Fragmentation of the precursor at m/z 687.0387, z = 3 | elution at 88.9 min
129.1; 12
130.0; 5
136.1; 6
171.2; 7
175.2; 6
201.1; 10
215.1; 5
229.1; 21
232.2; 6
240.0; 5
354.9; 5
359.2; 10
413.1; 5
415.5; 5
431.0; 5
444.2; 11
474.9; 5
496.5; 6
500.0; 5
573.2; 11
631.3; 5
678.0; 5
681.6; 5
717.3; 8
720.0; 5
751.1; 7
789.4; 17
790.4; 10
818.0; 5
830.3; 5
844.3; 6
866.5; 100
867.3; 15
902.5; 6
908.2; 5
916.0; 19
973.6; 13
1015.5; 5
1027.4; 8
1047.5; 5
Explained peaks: {"136.1": "imm. Y", "175.2": "y1", "201.1": "a2", "229.1": "b2", "444.2": "y4", "573.2": "y5", "789.4": "y7", "790.4": "y7 13C", "818.0": "y14(2+)", "866.5": "y15(2+)", "902.5": "y8", "916.0": "y16(2+)", "973.6": "y17(2+)", "1015.5": "y9", "1027.4": "b9-NH3"}
Rank 1: IDVPANRYDLLCIEGLVR
Posterior probability: 99%
PTMs: none
Elemental formula: C91H151N25O27S
Intensity explained: 62%

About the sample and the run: This sample is of Xenopus laevis origin. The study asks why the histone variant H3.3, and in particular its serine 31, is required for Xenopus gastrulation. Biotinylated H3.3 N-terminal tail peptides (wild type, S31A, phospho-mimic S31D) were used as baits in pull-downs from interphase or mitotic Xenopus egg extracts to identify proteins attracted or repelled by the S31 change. Experimental condition: material: egg extract; extract: biotinylated H3.3 N-terminal tail peptide pull-down, streptavidin beads. Proteolysis was carried out with trypsin. Recorded with HCD fragmentation (instrument: Orbitrap Fusion). The fragment scans are low resolution (about ±0.5 m/z).